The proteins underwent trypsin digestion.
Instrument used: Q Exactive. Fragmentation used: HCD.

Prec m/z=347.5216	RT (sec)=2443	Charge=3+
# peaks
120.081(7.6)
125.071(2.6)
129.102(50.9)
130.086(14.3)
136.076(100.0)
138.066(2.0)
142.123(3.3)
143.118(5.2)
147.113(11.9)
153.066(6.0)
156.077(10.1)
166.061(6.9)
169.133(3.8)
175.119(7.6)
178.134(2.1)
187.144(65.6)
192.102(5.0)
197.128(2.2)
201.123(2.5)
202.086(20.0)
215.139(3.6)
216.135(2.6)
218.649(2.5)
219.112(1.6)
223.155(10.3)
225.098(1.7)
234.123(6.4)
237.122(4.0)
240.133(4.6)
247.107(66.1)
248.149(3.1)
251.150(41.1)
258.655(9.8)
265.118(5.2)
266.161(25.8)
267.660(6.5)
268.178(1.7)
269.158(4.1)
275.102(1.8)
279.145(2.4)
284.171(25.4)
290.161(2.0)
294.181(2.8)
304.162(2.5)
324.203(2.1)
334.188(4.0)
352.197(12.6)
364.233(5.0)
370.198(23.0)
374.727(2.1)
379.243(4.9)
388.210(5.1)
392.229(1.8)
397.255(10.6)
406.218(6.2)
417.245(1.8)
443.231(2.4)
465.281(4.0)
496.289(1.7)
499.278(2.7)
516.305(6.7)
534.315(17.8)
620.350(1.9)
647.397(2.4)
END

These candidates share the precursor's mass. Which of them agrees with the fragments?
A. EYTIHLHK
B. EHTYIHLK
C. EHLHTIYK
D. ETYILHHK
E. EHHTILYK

EYTIHLHK, option A. Looking at matched b and y ions, we get 8 for A, 2 for B, 1 for C, 6 for D and 1 for E.

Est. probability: 0.99
Ions assigned: {"129.102": "y1-H2O", "130.086": "y1-NH3", "136.076": "Imm-Y", "147.113": "y1", "265.118": "a2", "266.161": "y2-H2O", "267.660": "y4++", "275.102": "b2-H2O", "284.171": "y2", "324.203": "y5++", "334.188": "internal TIH-H2O", "352.197": "internal TIH", "364.233": "internal IHL", "374.727": "y6++", "379.243": "y3-H2O", "388.210": "internal HLH", "397.255": "y3", "465.281": "internal TIHL", "516.305": "y4-H2O", "534.315": "y4", "647.397": "y5"}